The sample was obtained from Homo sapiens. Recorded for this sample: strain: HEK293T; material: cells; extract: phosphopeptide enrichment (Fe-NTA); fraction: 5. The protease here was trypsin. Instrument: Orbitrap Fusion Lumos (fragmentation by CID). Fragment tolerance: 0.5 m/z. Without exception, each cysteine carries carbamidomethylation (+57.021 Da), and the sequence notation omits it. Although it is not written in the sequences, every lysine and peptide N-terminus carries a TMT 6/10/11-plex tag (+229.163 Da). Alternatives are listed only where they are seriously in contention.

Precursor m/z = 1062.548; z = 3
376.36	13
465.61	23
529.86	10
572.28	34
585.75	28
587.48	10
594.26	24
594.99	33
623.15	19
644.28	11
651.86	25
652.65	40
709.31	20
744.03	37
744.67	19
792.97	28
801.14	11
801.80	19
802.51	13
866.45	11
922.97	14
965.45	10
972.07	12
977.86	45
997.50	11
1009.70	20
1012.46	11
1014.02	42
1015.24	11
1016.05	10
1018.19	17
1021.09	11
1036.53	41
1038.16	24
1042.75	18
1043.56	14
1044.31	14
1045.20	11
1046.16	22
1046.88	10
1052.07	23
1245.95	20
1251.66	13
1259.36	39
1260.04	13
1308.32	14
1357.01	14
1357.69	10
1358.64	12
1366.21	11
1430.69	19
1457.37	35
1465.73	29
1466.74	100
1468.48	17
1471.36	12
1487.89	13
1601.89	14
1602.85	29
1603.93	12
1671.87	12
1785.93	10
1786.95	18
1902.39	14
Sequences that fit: {"KGAAEEAELEDS[Phospho]DDEEKPVK": "firm, 99%"}
Modified residues: phosphorylation on S12; Calculated monoisotopic mass: 3184.6200 Da; Explained intensity: 19%; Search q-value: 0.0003; Protein match: Tuftelin-interacting protein 11 (TFIP11, Q9UBB9); Protein positions: 87-106; Species: Homo sapiens; Observed mass: 3184.622 Da; Stretches of unproven order: A3-E8, S12-D13, D14-E15, P18-V19
Labelled peaks:
- y1, 376.36
- y4++, 465.61
- y5++, 529.86
- y3, 572.28
- b1, 587.48
- b8++, 623.15
- b2, 644.28
- y7++, 651.86
- b10++, 744.03
- b11++ or y10-H3PO4++, 801.80
- b19-H3PO4++, 1357.01
- b9, 1357.69
- b11, 1601.89
- b13-H3PO4, 1785.93